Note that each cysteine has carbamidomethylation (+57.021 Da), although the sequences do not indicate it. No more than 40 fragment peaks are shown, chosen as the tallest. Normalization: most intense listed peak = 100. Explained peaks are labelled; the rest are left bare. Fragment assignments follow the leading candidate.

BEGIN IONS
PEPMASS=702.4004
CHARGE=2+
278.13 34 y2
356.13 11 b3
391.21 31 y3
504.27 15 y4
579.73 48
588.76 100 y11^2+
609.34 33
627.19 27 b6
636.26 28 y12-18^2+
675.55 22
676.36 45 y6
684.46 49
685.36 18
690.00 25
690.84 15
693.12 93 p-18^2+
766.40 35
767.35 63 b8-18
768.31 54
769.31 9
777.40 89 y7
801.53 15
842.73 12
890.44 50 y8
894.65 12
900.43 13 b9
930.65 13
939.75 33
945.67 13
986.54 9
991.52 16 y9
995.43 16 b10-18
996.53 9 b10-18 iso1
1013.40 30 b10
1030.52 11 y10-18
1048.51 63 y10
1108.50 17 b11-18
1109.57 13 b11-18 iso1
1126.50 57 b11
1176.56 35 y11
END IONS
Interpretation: NIQGTITGDILPR[+6.0201], probability 0.99
Elemental formula: C54[13C]6H104N18O20
Theoretical neutral mass: 1402.7876 Da
Mass error: -0.9 ppm
Share of listed intensity explained: 68%
Backbone bonds with an ion: 9 of 12
Source protein: Small subunit processome component 20 homolog (UTP20, O75691)
Location: 1778-1790
Taxon: Homo sapiens

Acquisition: The analysed material came from Homo sapiens. The sample: strain: 293T; material: cell lysate; extract: streptavidin affinity purification. Protease for the digest: trypsin. The mass spectrometer was LTQ Orbitrap Velos. Low-resolution MS/MS; allow 0.5 m/z on fragment masses.